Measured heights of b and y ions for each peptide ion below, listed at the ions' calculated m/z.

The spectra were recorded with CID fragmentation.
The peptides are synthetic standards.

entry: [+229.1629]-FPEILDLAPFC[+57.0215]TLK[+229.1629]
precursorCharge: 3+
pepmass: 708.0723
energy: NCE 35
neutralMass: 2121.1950
mass Int. Annotation
245.184 0.01 y(2)²⁺
375.723 0.03 y(4)²⁺
376.276 0.41 y(1)
377.239 0.08 b(1)
474.291 0.02 b(2)
489.360 0.23 y(2)
497.783 1.00 y(6)²⁺
533.302 0.20 y(7)²⁺
589.844 0.03 y(8)²⁺
590.407 0.12 y(3)
603.334 0.07 b(3)
647.357 0.02 y(9)²⁺
716.418 0.08 b(4)
750.438 0.10 y(4)
829.502 0.03 b(5)
897.507 0.02 y(5)
944.529 0.22 b(6)
994.559 0.67 y(6)
1057.613 0.10 b(7)
1065.596 0.03 y(7)
1128.650 0.56 b(8)

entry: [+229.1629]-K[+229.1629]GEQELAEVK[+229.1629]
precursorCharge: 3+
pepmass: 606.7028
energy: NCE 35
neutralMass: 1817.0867
mass Int. Annotation
188.642 0.01 y(1)²⁺
294.218 0.02 b(1)²⁺
302.697 0.01 y(3)²⁺
322.728 0.04 b(2)²⁺
376.276 0.34 y(1)
387.250 0.21 b(3)²⁺
451.279 0.10 b(4)²⁺
459.279 0.02 y(6)²⁺
475.344 0.34 y(2)
515.800 1.00 b(5)²⁺
523.308 0.02 y(7)²⁺
572.342 0.88 b(6)²⁺
587.428 0.07 b(1)
616.340 0.01 y(9)²⁺
644.450 0.04 b(2)
672.382 0.59 b(8)²⁺
675.424 0.46 y(4)
721.916 0.17 b(9)²⁺
773.492 0.04 b(3)
788.508 0.26 y(5)
901.551 0.02 b(4)
917.551 0.06 y(6)
1030.593 0.02 b(5)
1045.609 0.05 y(7)
1214.714 0.02 b(7)
1231.673 0.03 y(9)
1343.757 0.02 b(8)
1442.826 0.01 b(9)

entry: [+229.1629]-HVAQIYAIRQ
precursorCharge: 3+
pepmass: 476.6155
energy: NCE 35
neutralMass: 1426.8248
mass Int. Annotation
147.076 0.03 y(1)
233.652 0.03 b(2)²⁺
269.171 0.09 b(3)²⁺
303.178 0.08 y(2)
325.685 0.12 y(5)²⁺
333.200 1.00 b(4)²⁺
367.229 0.10 b(1)
382.227 0.06 y(6)²⁺
389.742 0.82 b(5)²⁺
416.262 0.22 y(3)
446.256 0.10 y(7)²⁺
466.298 0.12 b(2)
487.299 0.38 y(4)
506.793 0.14 b(7)²⁺
537.335 0.26 b(3)
563.335 0.02 b(8)²⁺
641.385 0.14 b(9)²⁺
650.362 0.64 y(5)
665.393 0.20 b(4)
763.446 0.15 y(6)
778.477 0.10 b(5)
891.505 0.03 y(7)

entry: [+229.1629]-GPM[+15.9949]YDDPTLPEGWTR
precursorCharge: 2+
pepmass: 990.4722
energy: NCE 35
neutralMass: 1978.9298
mass Int. Annotation
519.267 0.06 y(4)
745.363 0.18 y(6)
809.370 0.10 b(5)
924.397 0.49 b(6)
959.495 0.46 y(8)
1056.547 1.00 y(9)
1171.574 0.18 y(10)
1235.582 0.06 b(9)
1461.677 0.04 b(11)

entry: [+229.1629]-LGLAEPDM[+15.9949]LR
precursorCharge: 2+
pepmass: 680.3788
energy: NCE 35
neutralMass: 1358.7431
mass Int. Annotation
288.203 0.02 y(2)
343.254 0.15 b(1)
400.276 0.09 b(2)
435.238 0.52 y(3)
513.360 0.21 b(3)
584.397 0.28 b(4)
647.318 0.84 y(5)
713.440 1.00 b(5)
776.361 0.08 y(6)
847.398 0.18 y(7)
925.519 0.90 b(7)
960.482 0.05 y(8)
1017.503 0.25 y(9)
1072.555 0.05 b(8)
1185.639 0.06 b(9)

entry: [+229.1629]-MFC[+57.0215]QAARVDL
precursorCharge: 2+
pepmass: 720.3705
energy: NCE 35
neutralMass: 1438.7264
mass Int. Annotation
361.211 0.04 b(1)
502.298 0.02 y(4)
508.279 0.03 b(2)
547.775 0.18 b(7)²⁺
573.336 0.02 y(5)
597.310 0.07 b(8)²⁺
644.373 0.02 y(6)
654.823 1.00 b(9)²⁺
668.310 0.03 b(3)
772.431 0.01 y(7)
796.368 0.04 b(4)
867.405 0.05 b(5)
932.462 0.04 y(8)
938.443 0.04 b(6)
1079.530 0.08 y(9)

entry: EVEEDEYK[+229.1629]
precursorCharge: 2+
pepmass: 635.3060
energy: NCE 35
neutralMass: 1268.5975
mass Int. Annotation
229.118 0.02 b(2)
358.161 0.09 b(3)
376.276 0.82 y(1)
392.208 0.01 y(4)²⁺
487.203 0.04 b(4)
521.251 0.16 y(6)²⁺
539.339 0.62 y(2)
602.230 1.00 b(5)
668.382 0.23 y(3)
731.273 0.12 b(6)
783.409 0.30 y(4)
894.336 0.29 b(7)
912.451 0.20 y(5)
1041.494 0.12 y(6)

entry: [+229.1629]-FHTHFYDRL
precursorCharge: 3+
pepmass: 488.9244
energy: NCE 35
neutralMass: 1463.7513
mass Int. Annotation
257.652 0.04 b(2)²⁺
288.203 0.18 y(2)
308.176 0.09 b(3)²⁺
357.184 0.02 y(5)²⁺
376.706 0.38 b(4)²⁺
377.239 0.17 b(1)
403.230 0.08 y(3)
425.714 0.50 y(6)²⁺
450.240 0.27 b(5)²⁺
476.238 0.32 y(7)²⁺
514.298 0.33 b(2)
531.772 0.15 b(6)²⁺
544.767 0.02 y(8)²⁺
566.293 0.56 y(4)
589.285 0.27 b(7)²⁺
615.345 0.26 b(3)
667.336 0.01 b(8)²⁺
713.362 1.00 y(5)
752.404 0.03 b(4)
850.421 0.07 y(6)

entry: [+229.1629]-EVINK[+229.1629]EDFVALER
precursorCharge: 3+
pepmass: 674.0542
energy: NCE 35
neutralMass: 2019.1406
mass Int. Annotation
304.162 0.01 y(2)
359.213 0.13 b(1)
417.246 0.02 y(3)
458.281 0.11 b(2)
488.283 0.06 y(4)
489.748 0.01 y(8)²⁺
521.837 0.07 b(5)²⁺
571.365 0.07 b(3)
586.358 0.14 b(6)²⁺
587.351 0.10 y(5)
643.871 1.00 b(7)²⁺
668.377 0.15 y(9)²⁺
685.408 0.03 b(4)
717.406 0.30 b(8)²⁺
734.420 0.62 y(6)
766.940 0.42 b(9)²⁺
781.941 0.08 y(11)²⁺
802.458 0.35 b(10)²⁺
849.446 0.09 y(7)
859.000 0.13 b(11)²⁺
923.522 0.04 b(12)²⁺
978.489 0.04 y(8)

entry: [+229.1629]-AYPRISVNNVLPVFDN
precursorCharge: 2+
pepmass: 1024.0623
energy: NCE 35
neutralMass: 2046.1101
mass Int. Annotation
301.207 0.01 b(1)
395.156 0.02 y(3)
464.271 0.04 b(2)
591.277 0.17 y(5)
622.851 0.12 b(9)²⁺
672.385 0.21 b(10)²⁺
704.361 0.06 y(6)
717.424 0.02 b(4)
728.927 0.68 b(11)²⁺
777.454 0.08 b(12)²⁺
826.988 0.41 b(13)²⁺
830.509 0.02 b(5)
900.522 0.21 b(14)²⁺
917.541 0.02 b(6)
958.036 1.00 b(15)²⁺
1130.584 0.03 y(10)
1244.695 0.04 b(9)
1343.763 0.18 b(10)
1456.847 0.79 b(11)
1583.854 0.04 y(14)
1652.969 0.02 b(13)
1746.917 0.01 y(15)

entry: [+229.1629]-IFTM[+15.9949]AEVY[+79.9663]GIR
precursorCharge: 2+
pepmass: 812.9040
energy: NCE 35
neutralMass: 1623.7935
mass Int. Annotation
288.203 0.02 y(2)
343.254 1.00 b(1)
344.165 0.12 y(5)²⁺
345.224 0.17 y(3)
408.686 0.01 y(6)²⁺
490.323 0.59 b(2)
517.722 0.02 y(8)²⁺
568.246 0.01 y(9)²⁺
588.254 0.36 y(4)
591.370 0.51 b(3)
641.781 0.08 y(10)²⁺
687.323 0.95 y(5)
738.406 0.47 b(4)
816.365 0.02 y(6)
887.402 0.67 y(7)
938.485 0.68 b(6)
1034.438 0.27 y(8)
1037.554 0.40 b(7)
1135.485 0.52 y(9)
1280.583 0.20 b(8)
1282.554 0.88 y(10)
1337.605 0.14 b(9)
1450.689 0.40 b(10)